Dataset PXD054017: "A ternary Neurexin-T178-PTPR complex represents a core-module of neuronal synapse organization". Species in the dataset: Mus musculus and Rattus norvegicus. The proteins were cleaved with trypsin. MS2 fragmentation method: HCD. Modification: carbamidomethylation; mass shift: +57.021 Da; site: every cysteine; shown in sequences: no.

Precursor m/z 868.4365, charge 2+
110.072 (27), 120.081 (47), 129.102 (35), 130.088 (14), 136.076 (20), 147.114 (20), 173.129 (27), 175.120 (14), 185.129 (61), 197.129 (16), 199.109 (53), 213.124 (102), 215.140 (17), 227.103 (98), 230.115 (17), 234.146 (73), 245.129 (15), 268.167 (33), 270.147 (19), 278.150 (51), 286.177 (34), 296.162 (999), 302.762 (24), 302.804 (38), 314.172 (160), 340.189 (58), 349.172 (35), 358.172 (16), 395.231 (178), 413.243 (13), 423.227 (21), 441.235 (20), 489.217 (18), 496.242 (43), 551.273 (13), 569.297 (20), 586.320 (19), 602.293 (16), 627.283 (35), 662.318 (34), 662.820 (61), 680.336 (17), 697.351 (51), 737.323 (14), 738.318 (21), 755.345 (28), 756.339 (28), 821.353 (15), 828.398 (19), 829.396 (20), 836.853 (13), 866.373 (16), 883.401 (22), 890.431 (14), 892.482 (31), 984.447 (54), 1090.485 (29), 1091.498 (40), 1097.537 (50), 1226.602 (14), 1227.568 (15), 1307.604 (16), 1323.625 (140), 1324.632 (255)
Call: [Formyl]-ALTVPELTQQMFDSK, fairly confident
Modifications: formylation on the N-terminus; Elemental formula: C76H122N18O26S; Calculated monoisotopic mass: 1734.8498 Da; Backbone bonds with an ion: 12 of 14; Residues whose order the peaks leave open: A1-L2, P5-E6
Assigned peaks: 120.081 = imm(F); 129.102 = y1-H2O; 130.088 = y1-NH3; 147.114 = y1; 185.129 = a2; 197.129 = VP internal; 199.109 = PE-CO internal; 213.124 = b2; 215.140 = LT internal; 227.103 = PE internal; 230.115 = TQ internal; 234.146 = y2; 286.177 = a3; 296.162 = b3-H2O; 314.172 = b3; 340.189 = PEL internal; 349.172 = y3; 358.172 = TQQ internal; 395.231 = b4-H2O; 413.243 = b4; 441.235 = PELT internal; 489.217 = TQQM internal; 496.242 = y4; 569.297 = PELTQ internal; 627.283 = y5; 662.318 = y11^2; 697.351 = PELTQQ internal; 737.323 = y6-H2O; 738.318 = y6-NH3; 755.345 = y6; 866.373 = y7-NH3; 883.401 = y7; 984.447 = y8; 1097.537 = y9; 1323.625 = y11